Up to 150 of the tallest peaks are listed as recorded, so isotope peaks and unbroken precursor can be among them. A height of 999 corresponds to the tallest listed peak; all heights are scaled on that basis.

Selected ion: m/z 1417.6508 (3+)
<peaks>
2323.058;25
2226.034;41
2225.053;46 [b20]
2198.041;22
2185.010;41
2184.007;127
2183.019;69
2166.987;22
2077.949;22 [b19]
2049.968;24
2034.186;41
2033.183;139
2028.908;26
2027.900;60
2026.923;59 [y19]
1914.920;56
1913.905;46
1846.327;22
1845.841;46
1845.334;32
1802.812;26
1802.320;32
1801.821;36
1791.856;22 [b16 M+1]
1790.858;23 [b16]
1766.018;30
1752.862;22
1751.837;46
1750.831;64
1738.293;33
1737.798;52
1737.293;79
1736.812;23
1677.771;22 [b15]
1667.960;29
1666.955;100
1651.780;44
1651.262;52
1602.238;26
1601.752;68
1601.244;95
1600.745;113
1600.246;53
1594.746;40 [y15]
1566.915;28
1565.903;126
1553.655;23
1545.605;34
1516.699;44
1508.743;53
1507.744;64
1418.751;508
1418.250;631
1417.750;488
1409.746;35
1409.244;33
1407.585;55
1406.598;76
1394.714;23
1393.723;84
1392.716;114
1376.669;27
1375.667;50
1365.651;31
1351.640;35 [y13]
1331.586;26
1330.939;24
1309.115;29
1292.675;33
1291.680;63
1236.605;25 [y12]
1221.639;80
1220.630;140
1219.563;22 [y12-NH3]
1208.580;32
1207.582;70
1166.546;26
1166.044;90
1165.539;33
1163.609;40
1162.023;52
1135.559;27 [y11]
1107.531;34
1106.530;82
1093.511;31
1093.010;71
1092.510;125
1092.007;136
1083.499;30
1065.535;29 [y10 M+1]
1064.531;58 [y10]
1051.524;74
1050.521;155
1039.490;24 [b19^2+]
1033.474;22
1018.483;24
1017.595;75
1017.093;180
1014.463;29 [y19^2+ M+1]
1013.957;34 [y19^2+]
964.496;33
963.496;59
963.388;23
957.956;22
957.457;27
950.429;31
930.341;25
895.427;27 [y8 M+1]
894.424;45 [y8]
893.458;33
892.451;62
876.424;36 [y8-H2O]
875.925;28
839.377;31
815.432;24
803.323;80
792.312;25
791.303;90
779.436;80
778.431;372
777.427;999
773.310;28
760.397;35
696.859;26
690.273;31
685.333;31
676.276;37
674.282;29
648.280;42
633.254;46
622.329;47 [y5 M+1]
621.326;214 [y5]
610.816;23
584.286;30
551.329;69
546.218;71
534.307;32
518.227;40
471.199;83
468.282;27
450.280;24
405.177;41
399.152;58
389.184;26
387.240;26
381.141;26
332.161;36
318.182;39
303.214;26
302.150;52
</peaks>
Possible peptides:
1. (+27.99)-AKWLGPYSENATPAYLTGEFPGDYGWDTAGLSADPETFK | 30%

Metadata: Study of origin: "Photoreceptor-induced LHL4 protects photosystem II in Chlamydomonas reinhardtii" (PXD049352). Species: Chlamydomonas reinhardtii. Protease for the digest: trypsin. Data acquired on Orbitrap Exploris 480.